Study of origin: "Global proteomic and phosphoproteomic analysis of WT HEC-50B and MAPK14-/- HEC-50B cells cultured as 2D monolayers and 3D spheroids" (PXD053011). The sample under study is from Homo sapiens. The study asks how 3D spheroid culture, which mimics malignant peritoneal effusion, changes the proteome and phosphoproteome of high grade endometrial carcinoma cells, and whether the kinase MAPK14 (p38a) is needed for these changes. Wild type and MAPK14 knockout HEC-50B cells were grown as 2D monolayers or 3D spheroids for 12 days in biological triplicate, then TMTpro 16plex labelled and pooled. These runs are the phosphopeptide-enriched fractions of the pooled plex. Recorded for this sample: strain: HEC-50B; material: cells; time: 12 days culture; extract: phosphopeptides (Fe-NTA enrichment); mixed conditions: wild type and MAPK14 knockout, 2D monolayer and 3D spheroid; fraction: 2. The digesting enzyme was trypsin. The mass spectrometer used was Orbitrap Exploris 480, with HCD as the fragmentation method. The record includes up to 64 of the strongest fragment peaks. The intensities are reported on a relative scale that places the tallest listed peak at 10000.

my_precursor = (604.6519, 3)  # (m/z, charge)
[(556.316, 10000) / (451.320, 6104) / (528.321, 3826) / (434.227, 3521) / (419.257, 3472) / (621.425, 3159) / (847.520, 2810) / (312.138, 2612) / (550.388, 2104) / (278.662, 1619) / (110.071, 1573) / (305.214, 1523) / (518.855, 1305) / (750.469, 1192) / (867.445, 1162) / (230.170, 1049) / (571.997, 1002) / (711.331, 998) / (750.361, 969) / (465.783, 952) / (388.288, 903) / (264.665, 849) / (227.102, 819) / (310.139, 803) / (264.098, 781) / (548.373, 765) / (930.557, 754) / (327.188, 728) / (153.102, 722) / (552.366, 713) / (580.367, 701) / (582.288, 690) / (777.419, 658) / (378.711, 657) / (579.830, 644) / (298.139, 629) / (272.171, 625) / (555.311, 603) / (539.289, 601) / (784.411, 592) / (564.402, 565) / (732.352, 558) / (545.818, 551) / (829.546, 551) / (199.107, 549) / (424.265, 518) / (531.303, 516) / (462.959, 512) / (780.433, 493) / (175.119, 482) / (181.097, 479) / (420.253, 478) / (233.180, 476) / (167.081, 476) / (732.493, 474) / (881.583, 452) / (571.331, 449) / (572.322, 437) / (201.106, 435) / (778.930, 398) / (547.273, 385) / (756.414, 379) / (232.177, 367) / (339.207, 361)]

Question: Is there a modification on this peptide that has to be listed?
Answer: Yes, it has a TMTpro tag on the N-terminus, phosphorylation on T5 and a TMTpro tag on K10.

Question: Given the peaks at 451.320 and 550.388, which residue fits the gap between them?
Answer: Measured gap 99.068 versus residue mass 99.068: a match to valine (V).

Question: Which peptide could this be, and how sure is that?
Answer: (tmtpro)-NHPMT(ph)PEAVK(tmtpro) (near certain)

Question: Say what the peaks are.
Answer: 451.320 = y1, 550.388 = y2, 621.425 = y3, 750.469 = y4, 847.520 = y5, 424.265 = y5^2+, 419.257 = b1, 556.316 = b2, 278.662 = b2^2+, 327.188 = b3^2+, 784.411 = b4, 930.557 = y6-H3PO4, 465.783 = y6-H3PO4^2+, 531.303 = y7-H3PO4^2+, 579.830 = y8-H3PO4^2+, 539.289 = b2-NH3, 867.445 = b5-H3PO4, 434.227 = b5-H3PO4^2+, 547.273 = b7-H3PO4^2+, 528.321 = a2, 756.414 = a4, 571.997 = parent-H3PO4^3+, 199.107 = internal-PE-CO, 227.102 = internal-PE, 298.139 = internal-PEA, 110.071 = immonium H, 305.214 = intact tag

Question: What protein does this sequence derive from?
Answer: Peroxisomal multifunctional enzyme type 2 (HSD17B4, P51659), residues 261 to 270.

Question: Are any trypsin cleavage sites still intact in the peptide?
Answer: No site was missed.